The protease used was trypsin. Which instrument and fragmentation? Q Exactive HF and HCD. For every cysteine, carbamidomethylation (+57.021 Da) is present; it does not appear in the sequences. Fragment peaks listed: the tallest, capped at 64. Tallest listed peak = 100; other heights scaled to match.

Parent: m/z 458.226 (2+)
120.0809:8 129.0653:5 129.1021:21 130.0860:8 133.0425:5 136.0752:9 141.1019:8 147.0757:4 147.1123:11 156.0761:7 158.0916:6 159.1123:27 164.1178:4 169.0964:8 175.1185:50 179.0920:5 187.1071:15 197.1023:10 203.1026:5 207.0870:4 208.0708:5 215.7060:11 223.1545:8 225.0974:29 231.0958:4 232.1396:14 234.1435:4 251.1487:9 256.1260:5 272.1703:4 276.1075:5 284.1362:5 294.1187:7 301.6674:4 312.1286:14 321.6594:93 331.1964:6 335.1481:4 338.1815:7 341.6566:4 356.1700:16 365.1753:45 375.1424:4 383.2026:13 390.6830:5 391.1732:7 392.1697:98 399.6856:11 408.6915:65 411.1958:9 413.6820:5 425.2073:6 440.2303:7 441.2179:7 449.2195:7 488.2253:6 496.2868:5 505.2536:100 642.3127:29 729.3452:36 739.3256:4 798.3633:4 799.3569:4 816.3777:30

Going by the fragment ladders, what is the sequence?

The neutral mass of the precursor (m/z 458.226, 2+) is 914.437 Da.

We read the y series from the C-terminus, starting from water plus a proton (19.018):
y1 175.1185: +156.1007 = R
y2 335.1481: +160.0296 = C(+57.02)
y3 392.1697: +57.0216 = G
y4 505.2536: +113.0839 = L/I
y5 642.3127: +137.0591 = H
y6 729.3452: +87.0325 = S
y7 816.3777: +87.0325 = S
Subtracting the last y ion from MH+: 99.07 = V

b series, read from the N-terminus, starting from a proton (1.007):
b2 187.1071: +186.0998 = maybe S + V; order not shown
b4 411.1958: +224.0887 = maybe H + S; order not shown

The match is the peptide VSSHLGCR. Its calculated mass is 914.439 Da. The masses do not tell L from I, so that choice is not read from the ladders.

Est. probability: 99%
Identified fragments: 175.1185 is y1, 335.1481 is y2, 392.1697 is y3, 505.2536 is y4, 642.3127 is y5, 321.6594 is y5++, 729.3452 is y6, 365.1753 is y6++, 816.3777 is y7, 408.6915 is y7++, 187.1071 is b2, 411.1958 is b4, 158.0916 is y1-NH3, 375.1424 is y3-NH3, 488.2253 is y4-NH3, 356.1700 is y6-H2O++, 798.3633 is y7-H2O, 399.6856 is y7-H2O++, 169.0964 is b2-H2O, 256.1260 is b3-H2O, 159.1123 is a2, 383.2026 is a4, 449.2195 is prec-H2O++, 197.1023 is int. SH-CO, 207.0870 is int. SH-H2O, 223.1545 is int. HL-CO, 225.0974 is int. SH, 251.1487 is int. HL, 294.1187 is int. SSH-H2O, 312.1286 is int. SSH, 338.1815 is int. SHL, 133.0425 is C(cam) immonium